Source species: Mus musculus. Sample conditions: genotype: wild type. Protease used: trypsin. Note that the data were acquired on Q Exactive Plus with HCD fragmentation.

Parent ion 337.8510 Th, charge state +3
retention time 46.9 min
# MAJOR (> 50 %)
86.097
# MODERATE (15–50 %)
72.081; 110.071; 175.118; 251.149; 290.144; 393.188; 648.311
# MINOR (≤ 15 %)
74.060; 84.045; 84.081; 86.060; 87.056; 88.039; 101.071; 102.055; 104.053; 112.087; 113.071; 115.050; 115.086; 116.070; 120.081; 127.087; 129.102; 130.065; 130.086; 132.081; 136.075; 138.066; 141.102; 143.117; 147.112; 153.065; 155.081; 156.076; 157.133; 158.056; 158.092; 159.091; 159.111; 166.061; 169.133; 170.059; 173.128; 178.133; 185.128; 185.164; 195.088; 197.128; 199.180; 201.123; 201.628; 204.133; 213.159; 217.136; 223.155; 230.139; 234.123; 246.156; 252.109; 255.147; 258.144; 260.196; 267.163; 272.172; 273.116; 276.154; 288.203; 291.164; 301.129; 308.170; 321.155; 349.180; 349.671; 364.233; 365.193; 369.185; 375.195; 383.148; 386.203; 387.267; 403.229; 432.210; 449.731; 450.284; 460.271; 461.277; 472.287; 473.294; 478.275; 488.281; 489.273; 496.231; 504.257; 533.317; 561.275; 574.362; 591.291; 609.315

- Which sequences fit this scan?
  #1 ILHGGMIDR (confident, 99%)

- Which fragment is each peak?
  86.097 L/I immonium, 87.056 internal GG-CO, 88.039 D immonium, 104.053 M immonium, 110.071 H immonium, 112.087 R-NH3 immonium, 115.050 internal GG, 158.092 y1-NH3, 175.118 y1, 195.088 internal HG, 199.180 a2, 223.155 internal LH-CO, 251.149 internal LH, 252.109 internal HGG, 273.116 y2-NH3, 290.144 y2, 308.170 internal LHG, 364.233 b3, 365.193 internal LHGG, 383.148 internal HGGM, 386.203 y3-NH3, 393.188 y7 2+, 403.229 y3, 449.731 y8 2+, 450.284 a5, 478.275 b5, 591.291 y5, 609.315 b6, 648.311 y6

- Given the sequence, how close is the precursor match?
  The calculated m/z comes out at 337.8517, for an error of -1.9 ppm.

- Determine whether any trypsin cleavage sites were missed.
  The peptide contains none.

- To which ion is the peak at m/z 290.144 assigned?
  m/z 290.144: y2, the last 2 residues (DR), charge 1+.

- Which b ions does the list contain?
  b3, b5 and b6.